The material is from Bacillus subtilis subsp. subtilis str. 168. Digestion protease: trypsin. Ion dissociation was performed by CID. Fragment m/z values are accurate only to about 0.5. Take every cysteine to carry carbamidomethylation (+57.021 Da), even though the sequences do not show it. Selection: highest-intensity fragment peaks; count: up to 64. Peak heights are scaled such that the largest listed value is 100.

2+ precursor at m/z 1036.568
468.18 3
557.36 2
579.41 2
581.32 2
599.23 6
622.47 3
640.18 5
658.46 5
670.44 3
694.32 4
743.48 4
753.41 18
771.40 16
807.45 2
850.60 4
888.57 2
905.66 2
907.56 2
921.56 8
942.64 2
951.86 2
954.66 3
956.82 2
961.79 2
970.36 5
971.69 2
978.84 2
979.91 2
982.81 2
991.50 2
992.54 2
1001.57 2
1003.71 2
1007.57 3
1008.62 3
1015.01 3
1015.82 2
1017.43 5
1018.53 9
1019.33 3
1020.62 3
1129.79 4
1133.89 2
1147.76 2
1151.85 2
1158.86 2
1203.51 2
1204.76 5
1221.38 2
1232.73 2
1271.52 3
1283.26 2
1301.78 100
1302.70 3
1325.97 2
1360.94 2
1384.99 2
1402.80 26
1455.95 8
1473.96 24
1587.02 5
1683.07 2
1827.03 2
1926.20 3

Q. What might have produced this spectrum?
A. GISDLIATPGLINLDFADVK (firm, 99%)

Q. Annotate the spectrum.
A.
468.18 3 b5-H2O
557.36 2 ?
579.41 2 y5
581.32 2 b6-H2O
599.23 6 b6
622.47 3 ?
640.18 5 ?
658.46 5 ?
670.44 3 b7
694.32 4 y6
743.48 4 a8
753.41 18 b8-H2O
771.40 16 b8
807.45 2 y7
850.60 4 ?
888.57 2 ?
905.66 2 ?
907.56 2 b10-H2O
921.56 8 y8
942.64 2 ?
951.86 2 ?
954.66 3 ?
956.82 2 ?
961.79 2 ?
970.36 5 ?
971.69 2 ?
978.84 2 ?
979.91 2 ?
982.81 2 ?
991.50 2 ?
992.54 2 ?
1001.57 2 ?
1003.71 2 ?
1007.57 3 ?
1008.62 3 ?
1015.01 3 ?
1015.82 2 ?
1017.43 5 ?
1018.53 9 ?
1019.33 3 ?
1020.62 3 b11-H2O
1129.79 4 y10-H2O
1133.89 2 b12-H2O
1147.76 2 ?
1151.85 2 b12
1158.86 2 ?
1203.51 2 ?
1204.76 5 y11
1221.38 2 ?
1232.73 2 ?
1271.52 3 ?
1283.26 2 ?
1301.78 100 y12
1302.70 3 y12 M+1
1325.97 2 ?
1360.94 2 b14-H2O
1384.99 2 ?
1402.80 26 y13
1455.95 8 y14-H2O
1473.96 24 y14
1587.02 5 y15
1683.07 2 y16-NH3
1827.03 2 b18
1926.20 3 b19

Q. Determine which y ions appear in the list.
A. y5, y6, y7, y8, y11, y12, y13, y14 and y15.

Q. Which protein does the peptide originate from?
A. Cell division protein FtsZ (ftsZ, P17865), residues 196 to 215.

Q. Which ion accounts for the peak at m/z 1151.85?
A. Assignment for m/z 1151.85: b12, i.e. the first 12 residues (GISDLIATPGLI), charge 1+.

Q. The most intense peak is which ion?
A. What appears at m/z 1301.78 is y12, namely the last 12 residues (PGLINLDFADVK), charge 1+.